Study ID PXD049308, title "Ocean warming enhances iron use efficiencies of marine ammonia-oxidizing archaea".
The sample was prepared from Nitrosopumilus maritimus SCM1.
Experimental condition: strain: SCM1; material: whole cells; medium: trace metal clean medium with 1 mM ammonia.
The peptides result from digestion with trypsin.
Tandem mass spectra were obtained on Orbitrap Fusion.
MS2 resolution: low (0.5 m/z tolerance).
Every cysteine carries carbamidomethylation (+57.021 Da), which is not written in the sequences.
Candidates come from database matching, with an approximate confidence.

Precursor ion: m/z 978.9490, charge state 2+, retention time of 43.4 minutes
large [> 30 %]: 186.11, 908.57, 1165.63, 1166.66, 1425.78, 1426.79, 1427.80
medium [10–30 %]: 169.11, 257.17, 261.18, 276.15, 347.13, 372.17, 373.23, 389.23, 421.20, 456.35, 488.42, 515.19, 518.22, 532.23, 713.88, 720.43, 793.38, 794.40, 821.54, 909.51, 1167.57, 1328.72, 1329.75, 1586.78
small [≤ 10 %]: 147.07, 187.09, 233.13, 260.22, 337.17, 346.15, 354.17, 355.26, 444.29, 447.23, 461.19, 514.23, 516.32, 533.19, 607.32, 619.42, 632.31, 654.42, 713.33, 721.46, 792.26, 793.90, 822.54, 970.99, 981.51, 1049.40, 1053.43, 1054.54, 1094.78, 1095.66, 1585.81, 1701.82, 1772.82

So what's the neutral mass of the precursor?
1955.883 Da, found by subtracting 1.00728 from the m/z and multiplying the difference by 2.

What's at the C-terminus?
K, that is, lysine.

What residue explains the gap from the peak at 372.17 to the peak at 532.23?
Gap: 160.06 | Match: cysteine (C) with carbamidomethylation | Residue mass: 160.03

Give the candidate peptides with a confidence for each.
GQADCPYWASTTMDLLK
Estimated probability: 99%
Lower-ranked matches: none in contention

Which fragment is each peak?
y1 147.07
b2-NH3 169.11
b2 186.11
b3 257.17
y2 260.22
b4-H2O 354.17
b4 372.17
y4 488.42
b5-H2O 514.23
b5-NH3 515.19
b5-NH3 13C 516.32
b5 532.23
b5 13C 533.19
y5 619.42
y12^2+ 713.33
y6 720.43
y6 13C 721.46
b7 792.26
y13^2+ 793.38
y7 821.54
y7 13C 822.54
y8 908.57
y8 13C 909.51
b9 1049.40
y10 1165.63
y11 1328.72
y12 1425.78
y13 1585.81

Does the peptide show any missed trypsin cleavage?
No.